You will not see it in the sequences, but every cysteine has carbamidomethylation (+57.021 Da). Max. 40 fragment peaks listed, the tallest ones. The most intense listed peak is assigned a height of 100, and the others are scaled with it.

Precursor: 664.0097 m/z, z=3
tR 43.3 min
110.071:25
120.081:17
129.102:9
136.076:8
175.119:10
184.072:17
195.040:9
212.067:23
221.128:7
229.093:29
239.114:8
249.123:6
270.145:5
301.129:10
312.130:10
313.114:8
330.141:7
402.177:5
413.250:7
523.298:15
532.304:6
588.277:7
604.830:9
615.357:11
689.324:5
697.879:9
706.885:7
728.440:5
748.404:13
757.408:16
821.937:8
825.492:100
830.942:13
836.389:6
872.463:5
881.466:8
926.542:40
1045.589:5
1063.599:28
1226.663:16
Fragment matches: 175.119 -> y1 +R | 615.357 -> y5 | 728.440 -> y6 +L | 825.492 -> y7 +P | 413.250 -> y7²⁺ | 926.542 -> y8 +T | 1063.599 -> y9 +H | 532.304 -> y9²⁺ | 1226.663 -> y10 +Y | 706.885 -> y12²⁺ +SV | 757.408 -> y13²⁺ +T | 830.942 -> y14²⁺ +F | 881.466 -> y15²⁺ +T | 229.093 -> b2 +NN | 330.141 -> b3 +T | 1045.589 -> y9-H2O | 523.298 -> y9-H2O²⁺ | 604.830 -> y10-H2O²⁺ | 697.879 -> y12-H2O²⁺ | 748.404 -> y13-H2O²⁺ | 821.937 -> y14-H2O²⁺ | 872.463 -> y15-H2O²⁺ | 212.067 -> b2-NH3 | 312.130 -> b3-H2O | 313.114 -> b3-NH3 | 221.128 -> internal-TF-CO | 239.114 -> internal-HT | 249.123 -> internal-TF | 301.129 -> internal-YH | 402.177 -> internal-YHT | 110.071 -> imm. H | 120.081 -> imm. F | 136.076 -> imm. Y
ID: NNTFTSVYHTPLNLNVR
Probability: 99%
Elemental formula: C88H136N26O27
Calculated monoisotopic mass: 1989.0068 Da
Mass error: +0.2 ppm
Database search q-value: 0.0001
Source protein: Nebulin-related-anchoring protein (NRAP, Q86VF7)
Residues: 61-77
Organism: Homo sapiens
Observed mass: 1989.007 Da
Stretches of unproven order: S6-V7, N13-V16

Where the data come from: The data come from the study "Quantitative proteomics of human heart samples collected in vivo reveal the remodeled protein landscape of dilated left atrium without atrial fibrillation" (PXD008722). The sample under study is from Homo sapiens. Digestion enzyme: trypsin. Mass spectrometer: Q Exactive. Fragmentation method: HCD.